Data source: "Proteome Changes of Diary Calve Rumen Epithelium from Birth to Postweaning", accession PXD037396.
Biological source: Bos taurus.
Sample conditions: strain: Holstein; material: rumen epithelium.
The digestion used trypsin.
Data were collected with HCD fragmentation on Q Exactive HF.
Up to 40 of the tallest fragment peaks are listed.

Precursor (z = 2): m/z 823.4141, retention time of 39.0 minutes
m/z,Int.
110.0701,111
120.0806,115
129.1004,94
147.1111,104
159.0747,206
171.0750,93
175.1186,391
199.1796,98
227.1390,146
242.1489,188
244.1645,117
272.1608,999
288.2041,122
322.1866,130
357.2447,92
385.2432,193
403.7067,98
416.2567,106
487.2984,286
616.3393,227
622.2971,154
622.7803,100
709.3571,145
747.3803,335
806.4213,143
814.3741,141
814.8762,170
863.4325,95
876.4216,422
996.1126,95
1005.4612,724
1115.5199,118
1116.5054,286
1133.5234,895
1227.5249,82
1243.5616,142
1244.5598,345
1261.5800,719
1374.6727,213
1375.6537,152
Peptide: TGLLQQEEMEAQLR - confident
PTMs: none | Theoretical neutral mass: 1644.8141 Da | Precursor mass error: -0.3 ppm | Matched intensity: 76% | Bonds covered: 12 of 13 | From protein: Sad1 and UNC84 domain containing 2 (SUN2, F6PTU3) | Location: 581-594 | Observed mass: 1644.814 Da | Order not shown by the fragments: T1-G2
Peak assignments:
159.0747,b2
175.1186,y1
242.1489,internal LQ
244.1645,a3
272.1608,b3
288.2041,y2
385.2432,b4
416.2567,y3
487.2984,y4
616.3393,y5
622.7803,y10-NH3^2
747.3803,y6
876.4216,y7
1005.4612,y8
1115.5199,y9-H2O
1116.5054,y9-NH3
1133.5234,y9
1243.5616,y10-H2O
1244.5598,y10-NH3
1261.5800,y10
1374.6727,y11